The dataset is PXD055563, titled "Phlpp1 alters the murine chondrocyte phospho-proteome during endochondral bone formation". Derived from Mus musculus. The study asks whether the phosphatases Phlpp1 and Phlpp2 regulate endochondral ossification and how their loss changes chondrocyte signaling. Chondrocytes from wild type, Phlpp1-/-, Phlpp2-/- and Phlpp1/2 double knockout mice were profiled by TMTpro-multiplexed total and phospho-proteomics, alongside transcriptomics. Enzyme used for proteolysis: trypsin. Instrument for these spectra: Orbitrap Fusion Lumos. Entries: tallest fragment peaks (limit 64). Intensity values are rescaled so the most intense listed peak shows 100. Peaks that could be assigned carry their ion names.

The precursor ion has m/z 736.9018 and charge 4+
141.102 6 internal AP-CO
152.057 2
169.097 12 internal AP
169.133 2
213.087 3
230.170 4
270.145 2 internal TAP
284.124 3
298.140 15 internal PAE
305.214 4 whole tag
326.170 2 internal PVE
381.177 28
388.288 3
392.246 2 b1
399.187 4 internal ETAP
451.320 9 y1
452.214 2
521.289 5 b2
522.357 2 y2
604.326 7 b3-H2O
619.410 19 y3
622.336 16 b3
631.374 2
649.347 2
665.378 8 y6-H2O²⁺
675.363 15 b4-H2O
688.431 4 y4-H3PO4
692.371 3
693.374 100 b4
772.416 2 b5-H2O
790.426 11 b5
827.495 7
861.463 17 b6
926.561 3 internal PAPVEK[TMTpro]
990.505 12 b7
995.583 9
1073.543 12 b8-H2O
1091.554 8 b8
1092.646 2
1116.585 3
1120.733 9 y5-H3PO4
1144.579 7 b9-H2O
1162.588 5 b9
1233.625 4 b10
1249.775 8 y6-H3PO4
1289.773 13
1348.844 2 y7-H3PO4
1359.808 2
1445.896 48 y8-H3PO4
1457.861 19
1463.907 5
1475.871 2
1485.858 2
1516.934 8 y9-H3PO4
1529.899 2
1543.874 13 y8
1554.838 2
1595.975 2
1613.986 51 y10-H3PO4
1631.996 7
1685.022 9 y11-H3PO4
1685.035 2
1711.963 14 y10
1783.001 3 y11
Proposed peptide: [TMTpro]-SETAPAETAAPAPVEK[TMTpro]S[Phospho]PAK[TMTpro] 99%
Mods: a TMTpro tag on the N-terminus, a TMTpro tag on K16, phosphorylation on S17 and a TMTpro tag on K20
Elemental formula: C108[13C]21H214N25[15N]6O43P
Precursor mass error: +0.2 ppm
Matched intensity: 78%
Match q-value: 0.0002
Measured neutral mass: 2943.578 Da